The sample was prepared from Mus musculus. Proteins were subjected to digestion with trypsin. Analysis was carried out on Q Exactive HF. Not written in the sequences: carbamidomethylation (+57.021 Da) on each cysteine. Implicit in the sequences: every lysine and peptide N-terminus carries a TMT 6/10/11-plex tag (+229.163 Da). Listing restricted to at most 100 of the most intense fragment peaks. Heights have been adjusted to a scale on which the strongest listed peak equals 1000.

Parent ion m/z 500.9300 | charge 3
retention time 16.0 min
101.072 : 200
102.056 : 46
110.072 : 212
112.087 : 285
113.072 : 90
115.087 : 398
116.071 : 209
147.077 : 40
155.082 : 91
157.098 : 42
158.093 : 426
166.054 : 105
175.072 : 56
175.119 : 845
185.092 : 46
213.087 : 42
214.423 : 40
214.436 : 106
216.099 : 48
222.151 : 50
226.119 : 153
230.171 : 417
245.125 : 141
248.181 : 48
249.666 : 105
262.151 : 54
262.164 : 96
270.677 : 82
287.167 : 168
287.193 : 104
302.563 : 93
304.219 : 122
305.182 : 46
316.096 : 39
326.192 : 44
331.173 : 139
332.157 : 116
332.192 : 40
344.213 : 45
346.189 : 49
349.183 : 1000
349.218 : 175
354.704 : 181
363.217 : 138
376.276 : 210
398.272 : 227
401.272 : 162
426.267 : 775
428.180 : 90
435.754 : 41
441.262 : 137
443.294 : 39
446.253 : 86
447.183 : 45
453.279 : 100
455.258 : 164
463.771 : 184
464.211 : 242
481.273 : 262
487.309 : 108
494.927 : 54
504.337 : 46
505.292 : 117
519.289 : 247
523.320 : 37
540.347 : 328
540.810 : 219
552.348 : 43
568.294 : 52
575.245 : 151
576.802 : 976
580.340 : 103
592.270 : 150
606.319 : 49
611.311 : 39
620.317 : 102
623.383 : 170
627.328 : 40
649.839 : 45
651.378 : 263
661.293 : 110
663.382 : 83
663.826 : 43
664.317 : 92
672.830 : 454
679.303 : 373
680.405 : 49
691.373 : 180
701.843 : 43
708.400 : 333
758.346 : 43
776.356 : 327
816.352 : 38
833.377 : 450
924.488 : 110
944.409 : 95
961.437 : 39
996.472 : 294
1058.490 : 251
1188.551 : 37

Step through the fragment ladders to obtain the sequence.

Neutral precursor mass: 1499.768 Da, from m/z 500.9300 at charge 3+.

y series, read from the C-terminus, starting from water plus a proton (19.018):
y1 175.119: +156.101 = R
y2 262.151: +87.032 = S
y3 349.183: +87.032 = S
y4 464.211: +115.028 = D
y5 592.270: +128.059 = Q
y6 679.303: +87.033 = S
y7 776.356: +97.053 = P
y8 833.377: +57.021 = G
y9 961.437: +128.060 = Q
y10 1058.490: +97.053 = P
End of the y ladder to MH+: 442.29 = a gap consistent with G + R, or N + V, after taking off the terminal +229.16

b ions: N-terminus first, starting mass one proton (1.007):
b1 287.193: +286.186 = G with the terminal +229.16
b2 443.294: +156.101 = R
b3 540.347: +97.053 = P

Sequence matched: GRPQGPSQDSSR (theoretical mass 1499.764 Da).

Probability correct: 0.99
Labelled peaks: immonium Q = 101.072, immonium R-NH3 = 112.087, internal SS-CO = 147.077, internal GP = 155.082, internal PS-CO = 157.098, y1-NH3 = 158.093, internal SS = 175.072, y1 = 175.119, internal PS = 185.092, internal SQ = 216.099, b2++ = 222.151, internal PQ = 226.119, cleaved tag = 230.171, y2-NH3 = 245.125, y2 = 262.151, b3-NH3++ = 262.164, b3++ = 270.677, b1 = 287.193, b4-NH3++ = 326.192, y3-H2O = 331.173, y3-NH3 = 332.157, y3 = 349.183, b5-NH3++ = 354.704, b5++ = 363.217, b2-NH3 = 426.267, internal PSQD = 428.180, b2 = 443.294, b7-H2O++ = 446.253, y4-NH3 = 447.183, b7++ = 455.258, y4 = 464.211, prec-H2O+++ = 494.927, b8++ = 519.289, b3-NH3 = 523.320, b3 = 540.347, b9-NH3++ = 568.294, y5-NH3 = 575.245, b9++ = 576.802, y5 = 592.270, b10-H2O++ = 611.311, b10++ = 620.317, b4-NH3 = 651.378, y6-H2O = 661.293, y6 = 679.303, b5-NH3 = 708.400, y7-H2O = 758.346, y7 = 776.356, y8-NH3 = 816.352, y8 = 833.377, y9-NH3 = 944.409, y9 = 961.437, y10 = 1058.490